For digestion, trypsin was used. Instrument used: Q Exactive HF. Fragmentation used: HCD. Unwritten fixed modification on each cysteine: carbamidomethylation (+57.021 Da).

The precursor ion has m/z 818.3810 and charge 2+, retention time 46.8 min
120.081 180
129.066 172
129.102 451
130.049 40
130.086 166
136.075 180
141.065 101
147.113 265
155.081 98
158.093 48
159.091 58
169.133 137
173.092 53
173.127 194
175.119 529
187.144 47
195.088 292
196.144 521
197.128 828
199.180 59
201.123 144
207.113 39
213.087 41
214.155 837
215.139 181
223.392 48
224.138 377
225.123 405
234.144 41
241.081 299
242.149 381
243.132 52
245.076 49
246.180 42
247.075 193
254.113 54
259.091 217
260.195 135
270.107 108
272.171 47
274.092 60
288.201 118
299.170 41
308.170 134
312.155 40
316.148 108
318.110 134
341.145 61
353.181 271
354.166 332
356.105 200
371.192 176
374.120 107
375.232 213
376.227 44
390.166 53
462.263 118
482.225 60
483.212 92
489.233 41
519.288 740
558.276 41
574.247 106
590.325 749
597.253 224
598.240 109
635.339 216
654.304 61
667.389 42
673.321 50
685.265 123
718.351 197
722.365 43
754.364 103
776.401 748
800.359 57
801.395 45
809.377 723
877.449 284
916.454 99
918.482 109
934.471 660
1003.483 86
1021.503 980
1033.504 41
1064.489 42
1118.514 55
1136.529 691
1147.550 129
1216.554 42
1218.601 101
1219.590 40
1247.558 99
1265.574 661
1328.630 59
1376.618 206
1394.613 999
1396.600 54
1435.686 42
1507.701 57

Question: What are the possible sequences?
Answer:
- QLEEDSGTWAGSSLR (confidence 0.99)

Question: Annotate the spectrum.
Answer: 175.119 = y1, 288.201 = y2, 375.232 = y3, 462.263 = y4, 519.288 = y5, 590.325 = y6, 776.401 = y7, 877.449 = y8, 934.471 = y9, 1021.503 = y10, 1136.529 = y11, 1265.574 = y12, 1394.613 = y13, 1507.701 = y14, 242.149 = b2, 371.192 = b3, 158.093 = y1-NH3, 916.454 = y9-H2O, 1003.483 = y10-H2O, 1118.514 = y11-H2O, 1247.558 = y12-H2O, 224.138 = b2-H2O, 225.123 = b2-NH3, 353.181 = b3-H2O, 354.166 = b3-NH3, 482.225 = b4-H2O, 483.212 = b4-NH3, 597.253 = b5-H2O, 598.240 = b5-NH3, 685.265 = b6-NH3, 214.155 = a2, 809.377 = p-H2O++, 129.066 = internal AG, 173.127 = internal SL-CO, 201.123 = internal SL, 215.139 = internal LE-CO, 241.081 = internal EE-H2O, 243.132 = internal LE, 245.076 = internal ED, 259.091 = internal EE, 356.105 = internal EED-H2O, 374.120 = internal EED, 159.091 = imm W
Another precursor seems to contribute: MDATANDVPSPYEVK, 2+, precursor 818.88. Ions: 147.113 = y1, 246.180 = y2, 247.075 = b2, 318.110 = b3, 635.339 = y5, 722.365 = y6, 1218.601 = y11